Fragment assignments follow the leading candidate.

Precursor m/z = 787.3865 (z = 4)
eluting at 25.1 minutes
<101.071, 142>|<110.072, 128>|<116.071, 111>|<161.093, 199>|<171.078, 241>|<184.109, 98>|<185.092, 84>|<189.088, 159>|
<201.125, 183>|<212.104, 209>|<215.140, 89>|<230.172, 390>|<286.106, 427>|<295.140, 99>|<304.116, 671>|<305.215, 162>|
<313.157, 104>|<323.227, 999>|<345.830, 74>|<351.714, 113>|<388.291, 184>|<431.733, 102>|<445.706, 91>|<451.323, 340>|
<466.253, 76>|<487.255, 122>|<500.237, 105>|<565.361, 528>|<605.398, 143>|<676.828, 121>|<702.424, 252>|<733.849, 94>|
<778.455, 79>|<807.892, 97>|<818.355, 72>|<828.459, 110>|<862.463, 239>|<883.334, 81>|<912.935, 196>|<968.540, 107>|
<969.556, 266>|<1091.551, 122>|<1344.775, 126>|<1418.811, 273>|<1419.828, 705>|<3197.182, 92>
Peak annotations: 565.361 -> y2; 451.323 -> y1; 702.424 -> y3; 862.463 -> y4; 912.935 -> y12 2+; 305.215 -> cleaved tag; 101.071 -> immonium Q; 110.072 -> immonium H; 487.255 -> y5-NH3 2+; 1091.551 -> y6; 676.828 -> y8 2+; 351.714 -> y3 2+; 431.733 -> y4 2+; 733.849 -> y9 2+
Proposed peptides:
  [+304.2071]-TSDLTSTPSQPNFNTC[+57.0215]TQC[+57.0215]HNK[+304.2071], good, 90%
Molecular formula: C118[13C]14H210N34[15N]4O46S2 | Calculated monoisotopic mass: 3145.5054 Da | Error: +3.7 ppm | Share of listed intensity explained: 28% | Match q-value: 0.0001 | Source protein: Protein bassoon (Bsn, O88737) | Residues: 172-193 | Taxon: Mus musculus | Measured neutral mass: 3145.517 Da | Stretches of unproven order: T1-Q10, P11-F13, T15-C16, T17-Q18

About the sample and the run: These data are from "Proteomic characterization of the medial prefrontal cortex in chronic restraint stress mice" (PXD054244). The sample was obtained from Mus musculus. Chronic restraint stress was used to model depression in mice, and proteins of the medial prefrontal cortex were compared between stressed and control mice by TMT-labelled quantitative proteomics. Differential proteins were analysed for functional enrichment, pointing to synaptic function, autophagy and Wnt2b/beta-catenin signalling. Sample details: material: medial prefrontal cortex. The protease used was trypsin. Analysis was carried out on Orbitrap Fusion Lumos.